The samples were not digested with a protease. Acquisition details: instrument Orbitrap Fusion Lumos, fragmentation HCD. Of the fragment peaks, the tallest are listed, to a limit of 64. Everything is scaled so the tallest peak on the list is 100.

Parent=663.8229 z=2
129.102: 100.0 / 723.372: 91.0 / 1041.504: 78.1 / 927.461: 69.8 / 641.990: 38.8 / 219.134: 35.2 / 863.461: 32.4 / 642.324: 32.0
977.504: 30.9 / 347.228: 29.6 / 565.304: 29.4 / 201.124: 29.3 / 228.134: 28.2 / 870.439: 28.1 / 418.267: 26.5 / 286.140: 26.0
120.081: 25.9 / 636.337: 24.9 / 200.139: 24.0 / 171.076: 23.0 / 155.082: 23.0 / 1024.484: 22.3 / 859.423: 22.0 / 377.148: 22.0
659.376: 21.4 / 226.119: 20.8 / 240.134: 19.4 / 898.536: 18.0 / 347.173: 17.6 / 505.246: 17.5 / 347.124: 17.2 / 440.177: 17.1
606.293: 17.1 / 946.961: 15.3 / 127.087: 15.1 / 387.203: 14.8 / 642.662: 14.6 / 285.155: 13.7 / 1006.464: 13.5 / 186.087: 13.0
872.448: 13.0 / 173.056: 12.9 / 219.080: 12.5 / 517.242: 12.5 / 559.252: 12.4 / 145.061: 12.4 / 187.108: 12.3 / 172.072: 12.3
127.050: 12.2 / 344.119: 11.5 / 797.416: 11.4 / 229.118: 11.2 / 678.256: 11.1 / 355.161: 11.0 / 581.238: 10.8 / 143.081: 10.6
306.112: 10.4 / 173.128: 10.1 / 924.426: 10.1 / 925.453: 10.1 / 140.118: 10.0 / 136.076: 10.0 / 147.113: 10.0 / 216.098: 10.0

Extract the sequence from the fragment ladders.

The neutral mass calculated from the precursor m/z 663.8229 and charge 2+ is 1325.631 Da.

y series, C-terminal end first, starting from the mass of water plus a proton (19.018):
y2 219.134: +200.116 = tentatively L/I + S, or T + V, order unknown
y3 347.228: +128.094 = K
y4 418.267: +71.039 = A
y5 565.304: +147.037 = M(+15.99)
y6 636.337: +71.033 = A
y7 723.372: +87.035 = S
y8 870.439: +147.067 = F
y9 927.461: +57.022 = G
y10 1041.504: +114.043 = N
From: last y ion; to: whole peptide (MH+); difference: 285.13 = tentatively E + R, or V + W, order unknown

b series, N-terminal end first, starting from the mass of a proton (1.007):
b2 173.056: +172.049 = tentatively D + G, order unknown
b3 286.140: +113.084 = L/I

Partial sequence: {172.049}LNGFSAM[Oxidation]AK{200.116}. I and L are not distinguished.

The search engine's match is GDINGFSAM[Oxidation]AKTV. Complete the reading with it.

The gap of 172.049 is GD, calculated 172.048.
The gap of 200.116 is TV, calculated 200.116.
Its calculated mass is 1325.629 Da, and the precursor gives 1325.631.

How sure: 99%
Matched peaks:
120.081 imm(F)
145.061 a2+
173.056 b2+
201.124 y2-H2O+
219.134 y2+
285.155 internal ING
286.140 b3+
306.112 internal SAM[Oxidation]
347.173 internal M[Oxidation]AK
347.228 y3+
377.148 internal SAM[Oxidation]A
418.267 y4+
440.177 b5-NH3+
565.304 y5+
636.337 y6+
659.376 y7-CH4SO+
723.372 y7+
863.461 y9-CH4SO+
870.439 y8+
927.461 y9+
977.504 y10-CH4SO+
1024.484 y10-NH3+
1041.504 y10+